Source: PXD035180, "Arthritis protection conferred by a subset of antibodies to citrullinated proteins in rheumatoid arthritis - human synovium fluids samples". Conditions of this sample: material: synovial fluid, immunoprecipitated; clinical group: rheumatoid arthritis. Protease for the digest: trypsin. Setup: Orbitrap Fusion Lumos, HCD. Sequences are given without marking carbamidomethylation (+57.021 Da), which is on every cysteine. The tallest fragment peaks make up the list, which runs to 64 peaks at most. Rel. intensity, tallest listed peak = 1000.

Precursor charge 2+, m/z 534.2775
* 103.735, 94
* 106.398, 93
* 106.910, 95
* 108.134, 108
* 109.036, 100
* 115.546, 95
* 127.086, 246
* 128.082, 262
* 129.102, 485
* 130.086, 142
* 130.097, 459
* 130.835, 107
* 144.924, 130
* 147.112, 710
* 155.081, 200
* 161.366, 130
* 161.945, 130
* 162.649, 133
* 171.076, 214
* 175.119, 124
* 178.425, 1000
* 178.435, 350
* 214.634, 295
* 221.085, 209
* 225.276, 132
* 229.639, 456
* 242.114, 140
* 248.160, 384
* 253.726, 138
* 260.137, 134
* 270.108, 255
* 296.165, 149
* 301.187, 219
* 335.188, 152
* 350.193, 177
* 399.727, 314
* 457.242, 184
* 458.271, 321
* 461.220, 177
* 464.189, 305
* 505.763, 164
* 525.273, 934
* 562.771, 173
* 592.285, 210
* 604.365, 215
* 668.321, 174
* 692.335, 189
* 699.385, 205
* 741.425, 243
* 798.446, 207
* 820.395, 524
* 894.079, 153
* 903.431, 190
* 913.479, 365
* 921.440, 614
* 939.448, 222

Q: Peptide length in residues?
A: Residue count: 10.

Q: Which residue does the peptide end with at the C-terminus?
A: It is lysine (K).

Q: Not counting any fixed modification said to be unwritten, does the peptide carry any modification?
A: No modifications to list.

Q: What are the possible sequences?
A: GPDGHKEVTK, very strong

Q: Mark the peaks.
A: 525.273 [precursor-H2O(2+)]; 147.112 [y1]; 921.440 [b9]; 820.395 [b8]; 129.102 [y1-H2O]; 248.160 [y2]; 913.479 [y8]; 399.727 [y7(2+)]; 464.189 [b5]; 270.108 [b3]; 127.086 [a2]; 741.425 [y6]; 604.365 [y5]; 592.285 [b6]; 798.446 [y7]; 155.081 [b2]; 903.431 [b9-H2O]; 457.242 [y8(2+)]; 461.220 [b9(2+)]; 505.763 [y9(2+)]; 130.086 [y1-NH3]; 242.114 [a3]

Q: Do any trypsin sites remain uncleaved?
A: 1 left uncut: after K6.

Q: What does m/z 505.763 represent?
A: m/z 505.763 represents y9(2+), namely the last 9 residues (PDGHKEVTK), charge 2+.